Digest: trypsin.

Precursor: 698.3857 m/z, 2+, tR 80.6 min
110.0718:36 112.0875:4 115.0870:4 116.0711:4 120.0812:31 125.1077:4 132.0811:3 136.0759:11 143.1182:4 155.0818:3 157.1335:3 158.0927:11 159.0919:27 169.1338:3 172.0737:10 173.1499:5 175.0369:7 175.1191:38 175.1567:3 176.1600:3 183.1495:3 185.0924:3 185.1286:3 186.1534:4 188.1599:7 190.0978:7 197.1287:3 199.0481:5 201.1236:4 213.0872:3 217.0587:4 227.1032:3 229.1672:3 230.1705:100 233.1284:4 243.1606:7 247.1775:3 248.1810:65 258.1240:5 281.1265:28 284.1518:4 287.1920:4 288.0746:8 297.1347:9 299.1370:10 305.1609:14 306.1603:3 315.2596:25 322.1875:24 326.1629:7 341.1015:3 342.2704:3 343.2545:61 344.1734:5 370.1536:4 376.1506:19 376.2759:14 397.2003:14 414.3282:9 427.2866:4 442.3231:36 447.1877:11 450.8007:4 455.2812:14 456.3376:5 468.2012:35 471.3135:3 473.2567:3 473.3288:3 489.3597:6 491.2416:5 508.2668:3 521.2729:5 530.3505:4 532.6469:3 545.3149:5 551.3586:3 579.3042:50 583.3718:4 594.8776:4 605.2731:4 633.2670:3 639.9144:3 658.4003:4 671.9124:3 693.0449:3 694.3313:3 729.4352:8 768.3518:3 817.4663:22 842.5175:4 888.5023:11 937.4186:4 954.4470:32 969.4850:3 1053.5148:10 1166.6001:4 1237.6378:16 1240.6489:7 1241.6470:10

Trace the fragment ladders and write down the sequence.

The neutral mass is 1394.757 Da for the 2+ precursor at m/z 698.3857.

Series: y; read from: C-terminus; start: water plus a proton (19.018):
y1 175.1191: +156.1013 = R
y2 322.1875: +147.0684 = F
y3 508.2668: +186.0793 = W
y4 579.3042: +71.0374 = A
y5 694.3313: +115.0271 = D
y7 954.4470: +260.1157 = a gap that fits L/I + M(+15.99), or P + Y (order open)
y8 1053.5148: +99.0678 = V
Last y ion to whole peptide (MH+): 342.25 = L/I with the terminal +229.16

b series read N-terminus first; origin at a proton (1.007):
b1 343.2545: +342.2472 = L/I with the terminal +229.16
b2 442.3231: +99.0686 = V
b 817.4663: +375.1432 = a gap, not read here
b 888.5023: +71.0360 = A
From the last b ion up to MH+ less water: 489.25 = a gap, not read here

Partial sequence: [TMT6plex]-LV(260.1157 Da)DAWFR. L stands for leucine or isoleucine, which have the same mass.

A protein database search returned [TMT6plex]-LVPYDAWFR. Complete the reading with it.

260.1157 = PY (calculated 260.116)
Whole peptide: calculated 1394.755 Da, measured 1394.757.

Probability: 99%
Interpreted peaks: y1 = 175.1191 | y2 = 322.1875 | y3 = 508.2668 | y4 = 579.3042 | y5 = 694.3313 | y7 = 954.4470 | y8 = 1053.5148 | b1 = 343.2545 | b2 = 442.3231 | b5 = 817.4663 | b6 = 888.5023 | y1-17 = 158.0927 | y2-17 = 305.1609 | y3-17 = 491.2416 | y7-17 = 937.4186 | a1 = 315.2596 | a2 = 414.3282 | internal PYD = 376.1506 | internal PYDA = 447.1877 | internal PYDAW = 633.2670 | immonium R-17 = 112.0875 | immonium F = 120.0812 | immonium Y = 136.0759 | immonium W = 159.0919 | cleaved tag = 230.1705